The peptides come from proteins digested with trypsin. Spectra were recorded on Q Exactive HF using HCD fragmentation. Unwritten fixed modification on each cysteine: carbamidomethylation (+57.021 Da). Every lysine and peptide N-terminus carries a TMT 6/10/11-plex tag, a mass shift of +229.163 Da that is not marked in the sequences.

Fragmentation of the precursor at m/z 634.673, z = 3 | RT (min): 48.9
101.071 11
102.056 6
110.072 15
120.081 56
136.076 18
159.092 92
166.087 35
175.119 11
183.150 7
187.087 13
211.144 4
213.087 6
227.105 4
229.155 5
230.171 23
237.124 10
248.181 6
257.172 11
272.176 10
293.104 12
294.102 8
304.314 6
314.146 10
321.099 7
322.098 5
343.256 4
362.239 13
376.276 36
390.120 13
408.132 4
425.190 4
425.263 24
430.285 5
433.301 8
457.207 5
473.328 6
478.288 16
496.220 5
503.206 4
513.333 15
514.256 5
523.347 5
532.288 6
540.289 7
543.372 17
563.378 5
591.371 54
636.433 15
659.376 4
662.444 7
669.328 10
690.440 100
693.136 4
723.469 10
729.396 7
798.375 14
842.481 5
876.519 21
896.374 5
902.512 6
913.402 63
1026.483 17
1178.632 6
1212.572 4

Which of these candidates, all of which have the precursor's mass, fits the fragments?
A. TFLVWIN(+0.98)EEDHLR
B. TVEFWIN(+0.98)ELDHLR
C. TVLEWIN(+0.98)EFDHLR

Final answer: A, TFLVWIN(+0.98)EEDHLR. Matching b and y ions: 13 for A, 4 for B and 5 for C.

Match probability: 99%
Peak identities:
| m/z | ion |
|---|---|
| 690.440 | b4 |
| 159.092 | immonium W |
| 913.402 | y7 |
| 120.081 | immonium F |
| 591.371 | b3 |
| 425.263 | y3 |
| 230.171 | whole tag |
| 876.519 | b5 |
| 1026.483 | y8 |
| 478.288 | b2 |
| 110.072 | immonium H |
| 798.375 | y6 |
| 175.119 | y1 |
| 669.328 | y5 |
| 540.289 | y4 |
| 662.444 | a4 |
| 102.056 | immonium E |
| 896.374 | y7-NH3 |
| 563.378 | a3 |
| 457.207 | y7 2+ |
| 1212.572 | y9 |